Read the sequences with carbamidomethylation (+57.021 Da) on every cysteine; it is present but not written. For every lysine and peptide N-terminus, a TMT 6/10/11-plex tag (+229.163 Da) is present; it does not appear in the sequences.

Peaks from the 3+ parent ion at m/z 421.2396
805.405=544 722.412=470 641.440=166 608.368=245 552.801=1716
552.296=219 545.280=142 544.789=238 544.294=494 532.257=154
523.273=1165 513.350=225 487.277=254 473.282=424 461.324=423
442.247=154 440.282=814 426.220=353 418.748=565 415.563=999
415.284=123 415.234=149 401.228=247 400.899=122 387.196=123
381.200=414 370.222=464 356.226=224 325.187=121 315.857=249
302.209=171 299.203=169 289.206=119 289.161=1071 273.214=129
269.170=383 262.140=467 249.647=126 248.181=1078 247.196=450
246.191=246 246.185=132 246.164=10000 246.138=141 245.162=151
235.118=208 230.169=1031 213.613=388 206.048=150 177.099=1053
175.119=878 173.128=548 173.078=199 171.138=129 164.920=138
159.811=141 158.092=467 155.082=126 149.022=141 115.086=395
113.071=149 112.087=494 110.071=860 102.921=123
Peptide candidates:
1) ARPANPHGGR 99%
Mods: only the fixed ones
Chemical formula: C50[13C]4H89N20[15N]O14
Theoretical neutral mass: 1260.7002 Da
Precursor mass error: -2.6 ppm
Intensity explained: 37%
Bonds covered: 5 of 9
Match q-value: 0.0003
Order not shown by the fragments: A1-R2, P3-N5
Identified fragments: immonium H = 110.07 | immonium R-17 = 112.09 | y1-17 = 158.09 | y1 = 175.12 | y4^2+ = 213.61 | intact tag = 230.17 | y5^2+ = 262.14 | b3-17^2+ = 269.17 | a1 = 273.21 | y3 = 289.16 | b5^2+ = 370.22 | precursor-18^3+ = 415.23 | precursor-17^3+ = 415.56 | b6^2+ = 418.75 | y4 = 426.22 | b2-17 = 440.28 | b7^2+ = 487.28 | y5 = 523.27 | b9^2+ = 544.29 | b4-17 = 608.37 | b5-17 = 722.41 | y8 = 805.41

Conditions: The analysed material came from Qipengyuania flava. The study asks how the cold-seep bacterium Erythrobacter flavus 21-3, which lacks the Sox complex, oxidises thiosulfate and makes zero-valent sulfur. TMT proteomics compared cells grown in 2216E medium with or without 40 mM thiosulfate, harvested at 18 h and 36 h, in three biological replicates. Candidate genes were then tested with knockout mutants. Recorded for this sample: strain: 21-3; genome: CP032228; material: cells; genotype: wild type; medium: 2216E marine broth in artificial seawater. Proteolytic enzyme: trypsin. Instrument = Q Exactive Plus; fragmentation = HCD.